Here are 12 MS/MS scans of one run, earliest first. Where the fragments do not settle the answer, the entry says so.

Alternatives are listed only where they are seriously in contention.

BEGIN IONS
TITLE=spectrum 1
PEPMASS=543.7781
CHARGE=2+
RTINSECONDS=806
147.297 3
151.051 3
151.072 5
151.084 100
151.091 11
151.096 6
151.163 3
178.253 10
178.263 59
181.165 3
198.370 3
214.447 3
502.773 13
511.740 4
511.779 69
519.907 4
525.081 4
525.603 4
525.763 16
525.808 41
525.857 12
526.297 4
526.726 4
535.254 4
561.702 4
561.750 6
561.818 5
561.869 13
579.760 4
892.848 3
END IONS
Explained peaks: nothing assigned
Putative IDs: unknown
Precursor neutral mass: 1085.542 Da

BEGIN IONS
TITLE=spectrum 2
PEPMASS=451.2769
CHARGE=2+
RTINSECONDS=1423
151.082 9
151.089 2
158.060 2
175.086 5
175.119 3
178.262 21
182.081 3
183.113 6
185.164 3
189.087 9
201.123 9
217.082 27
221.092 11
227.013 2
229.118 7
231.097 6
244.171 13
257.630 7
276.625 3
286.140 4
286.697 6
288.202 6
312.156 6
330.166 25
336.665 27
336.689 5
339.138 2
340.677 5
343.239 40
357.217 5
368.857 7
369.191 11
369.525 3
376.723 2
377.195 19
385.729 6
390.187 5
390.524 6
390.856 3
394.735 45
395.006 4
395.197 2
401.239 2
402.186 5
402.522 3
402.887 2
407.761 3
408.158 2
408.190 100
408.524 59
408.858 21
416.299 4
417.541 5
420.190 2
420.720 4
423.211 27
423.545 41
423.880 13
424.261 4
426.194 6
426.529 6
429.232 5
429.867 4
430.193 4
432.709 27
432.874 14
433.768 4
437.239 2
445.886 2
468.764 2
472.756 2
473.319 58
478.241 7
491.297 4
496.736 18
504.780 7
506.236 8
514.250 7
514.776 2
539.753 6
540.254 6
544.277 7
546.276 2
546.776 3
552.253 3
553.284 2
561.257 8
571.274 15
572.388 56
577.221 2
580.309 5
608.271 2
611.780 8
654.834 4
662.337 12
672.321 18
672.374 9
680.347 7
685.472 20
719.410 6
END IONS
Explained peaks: 189.087 = a2, 217.082 = b2, 286.697 = y5++, 288.202 = y2, 312.156 = b3-H2O, 330.166 = b3, 343.239 = y6++, 376.723 = b7-H2O++, 385.729 = b7++, 401.239 = a4, 407.761 = y7++, 416.299 = y3, 429.232 = b4, 473.319 = y4, 572.388 = y5, 685.472 = y6
Putative IDs:
1) SEIVGKRI | 98%
Elemental formula: C39H72N12O12 | Explained intensity: 25% | Precursor neutral mass: 900.539 Da

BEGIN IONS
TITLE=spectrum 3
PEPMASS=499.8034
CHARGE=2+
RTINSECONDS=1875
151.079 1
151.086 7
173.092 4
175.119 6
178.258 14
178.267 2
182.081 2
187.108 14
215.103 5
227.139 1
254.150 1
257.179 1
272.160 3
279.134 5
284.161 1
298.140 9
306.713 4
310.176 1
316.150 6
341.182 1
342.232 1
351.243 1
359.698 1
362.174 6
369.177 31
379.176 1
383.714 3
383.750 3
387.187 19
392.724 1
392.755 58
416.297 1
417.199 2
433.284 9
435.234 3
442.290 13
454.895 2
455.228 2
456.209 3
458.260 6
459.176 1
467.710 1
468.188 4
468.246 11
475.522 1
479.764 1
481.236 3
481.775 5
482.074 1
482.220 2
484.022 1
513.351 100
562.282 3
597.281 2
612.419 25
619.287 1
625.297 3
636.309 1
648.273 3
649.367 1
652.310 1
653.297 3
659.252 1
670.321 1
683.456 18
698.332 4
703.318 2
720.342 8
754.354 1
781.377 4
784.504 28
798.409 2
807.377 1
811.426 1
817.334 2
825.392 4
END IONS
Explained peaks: nothing assigned
Putative IDs: no confident match
Precursor neutral mass: 997.592 Da

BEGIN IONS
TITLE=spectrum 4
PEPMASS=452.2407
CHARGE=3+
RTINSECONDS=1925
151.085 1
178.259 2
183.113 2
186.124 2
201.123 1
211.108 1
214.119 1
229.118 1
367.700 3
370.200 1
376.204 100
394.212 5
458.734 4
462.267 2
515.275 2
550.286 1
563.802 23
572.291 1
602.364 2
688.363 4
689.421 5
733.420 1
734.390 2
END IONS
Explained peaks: nothing assigned
Putative IDs: none found
Precursor neutral mass: 1353.700 Da

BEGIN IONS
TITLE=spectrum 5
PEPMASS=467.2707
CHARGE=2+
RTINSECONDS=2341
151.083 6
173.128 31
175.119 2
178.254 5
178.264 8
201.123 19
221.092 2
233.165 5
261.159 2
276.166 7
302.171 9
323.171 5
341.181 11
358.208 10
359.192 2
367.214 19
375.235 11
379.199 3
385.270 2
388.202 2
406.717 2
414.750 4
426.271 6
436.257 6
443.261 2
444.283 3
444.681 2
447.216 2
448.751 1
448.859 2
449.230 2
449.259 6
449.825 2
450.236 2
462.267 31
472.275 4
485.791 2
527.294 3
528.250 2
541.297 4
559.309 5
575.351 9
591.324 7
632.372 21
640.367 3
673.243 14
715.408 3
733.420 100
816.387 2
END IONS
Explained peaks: nothing assigned
Putative IDs: no peptide assigned
Precursor neutral mass: 932.527 Da

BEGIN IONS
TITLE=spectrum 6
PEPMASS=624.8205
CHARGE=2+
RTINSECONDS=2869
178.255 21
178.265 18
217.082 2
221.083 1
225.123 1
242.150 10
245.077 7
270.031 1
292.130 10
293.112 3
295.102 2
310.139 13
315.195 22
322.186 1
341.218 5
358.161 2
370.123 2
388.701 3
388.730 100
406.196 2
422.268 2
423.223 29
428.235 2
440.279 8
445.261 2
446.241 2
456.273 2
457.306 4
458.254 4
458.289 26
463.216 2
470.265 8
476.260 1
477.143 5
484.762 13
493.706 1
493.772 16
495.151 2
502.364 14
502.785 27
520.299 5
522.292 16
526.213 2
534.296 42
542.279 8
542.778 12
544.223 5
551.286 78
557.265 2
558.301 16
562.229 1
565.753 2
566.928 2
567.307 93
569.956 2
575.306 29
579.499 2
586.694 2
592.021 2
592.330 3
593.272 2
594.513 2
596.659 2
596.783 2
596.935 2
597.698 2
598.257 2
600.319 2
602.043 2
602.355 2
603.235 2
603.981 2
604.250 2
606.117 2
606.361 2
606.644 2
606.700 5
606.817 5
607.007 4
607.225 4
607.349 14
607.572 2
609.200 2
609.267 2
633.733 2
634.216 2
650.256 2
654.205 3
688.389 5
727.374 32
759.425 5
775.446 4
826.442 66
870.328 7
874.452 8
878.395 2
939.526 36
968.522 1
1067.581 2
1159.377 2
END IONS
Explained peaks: nothing assigned
Putative IDs: no peptide assigned
Precursor neutral mass: 1247.626 Da

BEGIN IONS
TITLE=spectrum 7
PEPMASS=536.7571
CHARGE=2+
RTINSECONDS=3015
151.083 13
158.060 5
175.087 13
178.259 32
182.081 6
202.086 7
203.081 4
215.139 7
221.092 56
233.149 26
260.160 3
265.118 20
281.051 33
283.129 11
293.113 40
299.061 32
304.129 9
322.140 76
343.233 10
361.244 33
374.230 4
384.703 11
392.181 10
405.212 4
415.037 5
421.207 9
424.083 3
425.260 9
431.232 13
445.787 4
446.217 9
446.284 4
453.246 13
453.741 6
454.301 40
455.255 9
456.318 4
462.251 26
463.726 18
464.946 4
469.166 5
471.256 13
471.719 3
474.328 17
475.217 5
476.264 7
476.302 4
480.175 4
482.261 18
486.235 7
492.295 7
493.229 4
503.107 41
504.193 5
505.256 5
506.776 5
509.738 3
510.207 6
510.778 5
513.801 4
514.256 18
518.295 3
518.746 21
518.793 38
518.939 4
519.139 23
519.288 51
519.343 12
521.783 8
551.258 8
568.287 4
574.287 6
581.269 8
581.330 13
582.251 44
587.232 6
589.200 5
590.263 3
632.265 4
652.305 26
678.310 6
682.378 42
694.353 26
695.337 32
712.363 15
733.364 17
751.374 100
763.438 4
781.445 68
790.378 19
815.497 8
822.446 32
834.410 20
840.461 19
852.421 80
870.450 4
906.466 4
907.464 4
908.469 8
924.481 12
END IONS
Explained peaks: nothing assigned
Putative IDs: no reliable match
Precursor neutral mass: 1071.500 Da
Seems to contain ions of: QENNLLKTL, charge 2, m/z 536.80; its peaks: 233.149 = y2, 361.244 = y3, 474.328 = y4, 712.363 = b6, 815.497 = y7, 840.461 = b7

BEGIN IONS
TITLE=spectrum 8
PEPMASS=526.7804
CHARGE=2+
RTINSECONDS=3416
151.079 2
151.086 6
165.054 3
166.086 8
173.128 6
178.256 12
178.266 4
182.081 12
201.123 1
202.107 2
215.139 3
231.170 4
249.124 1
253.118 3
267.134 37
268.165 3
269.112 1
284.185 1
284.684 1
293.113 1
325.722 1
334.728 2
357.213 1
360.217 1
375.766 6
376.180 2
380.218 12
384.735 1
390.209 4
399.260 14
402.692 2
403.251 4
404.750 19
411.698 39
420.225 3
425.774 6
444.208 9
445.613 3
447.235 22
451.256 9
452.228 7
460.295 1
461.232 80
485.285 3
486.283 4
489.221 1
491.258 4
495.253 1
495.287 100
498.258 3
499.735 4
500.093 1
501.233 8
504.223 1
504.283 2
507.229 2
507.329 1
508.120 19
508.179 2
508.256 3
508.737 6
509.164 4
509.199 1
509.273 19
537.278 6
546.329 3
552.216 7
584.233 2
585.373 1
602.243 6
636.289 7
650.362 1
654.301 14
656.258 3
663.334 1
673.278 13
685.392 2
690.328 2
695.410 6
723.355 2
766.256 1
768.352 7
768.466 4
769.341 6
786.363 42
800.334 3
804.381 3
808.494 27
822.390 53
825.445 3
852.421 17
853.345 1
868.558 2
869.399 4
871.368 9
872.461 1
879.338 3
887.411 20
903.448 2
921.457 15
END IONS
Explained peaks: 173.128 = a2, 201.123 = b2, 231.170 = y2, 495.287 = y4, 804.381 = b7-H2O, 822.390 = b7, 903.448 = b8-H2O, 921.457 = b8
Putative IDs:
1) SLEDITYVL | 45%
2) something else | 55%
Precursor neutral mass: 1051.546 Da

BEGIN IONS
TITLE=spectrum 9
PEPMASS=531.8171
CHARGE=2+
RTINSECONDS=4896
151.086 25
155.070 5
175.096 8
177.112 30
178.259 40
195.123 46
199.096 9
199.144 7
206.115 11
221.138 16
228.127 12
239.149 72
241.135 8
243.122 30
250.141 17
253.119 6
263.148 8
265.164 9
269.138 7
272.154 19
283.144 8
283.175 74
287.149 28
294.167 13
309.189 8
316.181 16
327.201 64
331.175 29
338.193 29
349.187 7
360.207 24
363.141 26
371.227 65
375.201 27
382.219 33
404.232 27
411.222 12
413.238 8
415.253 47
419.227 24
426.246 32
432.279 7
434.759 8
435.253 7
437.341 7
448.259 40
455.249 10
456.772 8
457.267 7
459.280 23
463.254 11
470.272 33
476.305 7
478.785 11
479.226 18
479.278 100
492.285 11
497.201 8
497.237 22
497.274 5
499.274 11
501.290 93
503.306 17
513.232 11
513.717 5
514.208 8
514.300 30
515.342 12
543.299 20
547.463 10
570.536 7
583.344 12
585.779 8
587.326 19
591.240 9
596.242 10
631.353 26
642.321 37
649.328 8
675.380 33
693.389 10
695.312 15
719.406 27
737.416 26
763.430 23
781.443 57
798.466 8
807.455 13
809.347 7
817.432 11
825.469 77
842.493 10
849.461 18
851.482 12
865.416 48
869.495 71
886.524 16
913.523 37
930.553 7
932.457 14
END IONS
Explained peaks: nothing assigned
Putative IDs: unidentified
Precursor neutral mass: 1061.620 Da

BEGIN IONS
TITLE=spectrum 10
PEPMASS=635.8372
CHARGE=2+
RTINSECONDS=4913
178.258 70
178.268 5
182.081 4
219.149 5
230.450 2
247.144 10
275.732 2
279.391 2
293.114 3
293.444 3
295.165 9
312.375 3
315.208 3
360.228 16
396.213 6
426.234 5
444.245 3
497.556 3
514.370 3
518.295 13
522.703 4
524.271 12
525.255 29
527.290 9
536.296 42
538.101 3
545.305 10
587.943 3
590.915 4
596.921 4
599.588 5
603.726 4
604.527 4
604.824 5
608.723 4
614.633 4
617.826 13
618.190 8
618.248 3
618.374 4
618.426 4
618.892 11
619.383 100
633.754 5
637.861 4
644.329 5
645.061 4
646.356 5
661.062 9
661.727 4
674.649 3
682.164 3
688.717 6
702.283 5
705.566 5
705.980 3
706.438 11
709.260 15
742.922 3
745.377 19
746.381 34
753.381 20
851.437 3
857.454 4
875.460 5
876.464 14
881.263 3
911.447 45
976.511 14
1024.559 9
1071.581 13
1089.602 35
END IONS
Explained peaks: 182.081 = y1, 219.149 = a2, 247.144 = b2, 295.165 = y2, 360.228 = b3, 396.213 = y3, 518.295 = b5, 524.271 = y5, 646.356 = b7, 753.381 = y8, 857.454 = b10-H2O, 875.460 = b10, 911.447 = y10, 976.511 = b11, 1071.581 = b12-H2O, 1089.602 = b12
Putative IDs:
1) VFIGTGATGATLY | 99%
Elemental formula: C59H91N13O18 | Explained intensity: 28% | Precursor neutral mass: 1269.660 Da

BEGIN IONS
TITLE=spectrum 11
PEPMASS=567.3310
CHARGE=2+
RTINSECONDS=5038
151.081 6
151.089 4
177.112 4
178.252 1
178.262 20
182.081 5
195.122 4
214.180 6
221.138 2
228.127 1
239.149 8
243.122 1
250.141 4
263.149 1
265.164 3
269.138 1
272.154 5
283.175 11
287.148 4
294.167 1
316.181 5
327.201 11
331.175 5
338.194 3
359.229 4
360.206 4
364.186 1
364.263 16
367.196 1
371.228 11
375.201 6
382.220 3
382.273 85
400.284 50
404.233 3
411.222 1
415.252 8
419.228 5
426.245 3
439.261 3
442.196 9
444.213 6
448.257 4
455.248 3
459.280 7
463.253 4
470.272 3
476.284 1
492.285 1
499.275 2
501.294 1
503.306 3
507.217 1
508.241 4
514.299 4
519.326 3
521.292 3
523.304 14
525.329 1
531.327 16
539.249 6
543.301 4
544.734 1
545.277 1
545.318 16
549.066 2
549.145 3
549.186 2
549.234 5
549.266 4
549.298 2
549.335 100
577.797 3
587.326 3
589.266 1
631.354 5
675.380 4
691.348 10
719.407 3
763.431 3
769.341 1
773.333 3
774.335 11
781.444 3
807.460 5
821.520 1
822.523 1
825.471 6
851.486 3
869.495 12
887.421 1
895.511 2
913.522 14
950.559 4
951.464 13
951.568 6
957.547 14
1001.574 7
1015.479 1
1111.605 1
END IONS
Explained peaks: nothing assigned
Putative IDs: unknown
Precursor neutral mass: 1132.647 Da

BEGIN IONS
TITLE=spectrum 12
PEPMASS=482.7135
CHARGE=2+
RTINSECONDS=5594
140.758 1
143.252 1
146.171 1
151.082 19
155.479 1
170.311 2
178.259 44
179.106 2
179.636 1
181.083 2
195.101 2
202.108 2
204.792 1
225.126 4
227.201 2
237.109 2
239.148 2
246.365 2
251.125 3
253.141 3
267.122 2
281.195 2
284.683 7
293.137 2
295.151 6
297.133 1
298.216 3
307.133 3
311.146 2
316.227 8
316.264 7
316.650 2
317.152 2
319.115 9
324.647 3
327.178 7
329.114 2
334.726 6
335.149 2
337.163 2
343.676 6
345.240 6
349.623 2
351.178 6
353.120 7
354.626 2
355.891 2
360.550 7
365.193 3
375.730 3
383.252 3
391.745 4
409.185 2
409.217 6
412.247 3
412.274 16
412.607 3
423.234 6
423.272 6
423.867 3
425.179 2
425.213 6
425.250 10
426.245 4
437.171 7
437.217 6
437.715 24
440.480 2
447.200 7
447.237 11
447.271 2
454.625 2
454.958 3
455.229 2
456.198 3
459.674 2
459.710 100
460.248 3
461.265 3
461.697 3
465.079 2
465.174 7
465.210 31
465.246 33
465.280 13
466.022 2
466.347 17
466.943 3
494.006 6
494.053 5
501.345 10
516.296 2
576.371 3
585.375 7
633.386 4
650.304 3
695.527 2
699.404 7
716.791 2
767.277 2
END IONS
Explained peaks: nothing assigned
Putative IDs: not identified
Precursor neutral mass: 963.412 Da

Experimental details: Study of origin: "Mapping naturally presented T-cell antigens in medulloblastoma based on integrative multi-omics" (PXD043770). Material from Homo sapiens was analysed. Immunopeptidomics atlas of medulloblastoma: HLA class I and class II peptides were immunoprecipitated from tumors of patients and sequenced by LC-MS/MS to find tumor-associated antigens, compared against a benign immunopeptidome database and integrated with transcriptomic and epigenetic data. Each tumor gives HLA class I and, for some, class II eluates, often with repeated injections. Recorded for this sample: material: brain tumor tissue; clinical group: medulloblastoma; extract: HLA class I immunoprecipitation (W6/32). These are peptides measured without any protease digest. Instrument: Orbitrap Fusion Lumos (fragmentation by CID).